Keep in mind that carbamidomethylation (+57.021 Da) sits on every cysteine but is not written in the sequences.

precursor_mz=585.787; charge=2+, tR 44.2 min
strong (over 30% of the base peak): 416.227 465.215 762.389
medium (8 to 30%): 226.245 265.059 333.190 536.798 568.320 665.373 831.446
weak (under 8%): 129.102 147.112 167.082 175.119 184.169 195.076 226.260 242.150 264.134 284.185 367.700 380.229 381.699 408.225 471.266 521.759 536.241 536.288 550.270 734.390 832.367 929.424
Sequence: AGLPS(ph)PPPAQR - 0.99
Calculated mass: 1169.5594 Da
Matched intensity: 76%
Precursor neutral mass: 1169.559 Da
Order not shown by the fragments: P8-Q10
Identified fragments:
- 175.119: y1
- 242.150: b3
- 265.059: PS(ph) internal
- 333.190: y6++
- 367.700: y7-H3PO4++
- 408.225: b5-H3PO4
- 416.227: y8-H3PO4++
- 465.215: y8++
- 471.266: y4
- 521.759: y9++
- 536.798: p-H3PO4++
- 550.270: y10++
- 568.320: y5
- 665.373: y6
- 734.390: y7-H3PO4
- 831.446: y8-H3PO4
- 832.367: y7
- 929.424: y8

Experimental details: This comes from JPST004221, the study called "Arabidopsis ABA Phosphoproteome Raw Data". The analysed material came from Arabidopsis thaliana. Phosphopeptides enriched by HAMMOC (hydroxy acid-modified metal oxide chromatography); label-free quantification by data-dependent acquisition on a Q Exactive. The sample: strain: Col-0; genotype: wild type; material: root; treatment: abscisic acid (ABA); dose: 50 µM; time: 0 min; extract: phosphopeptide enrichment (HAMMOC). The digesting enzyme was trypsin. Acquired on Q Exactive with HCD.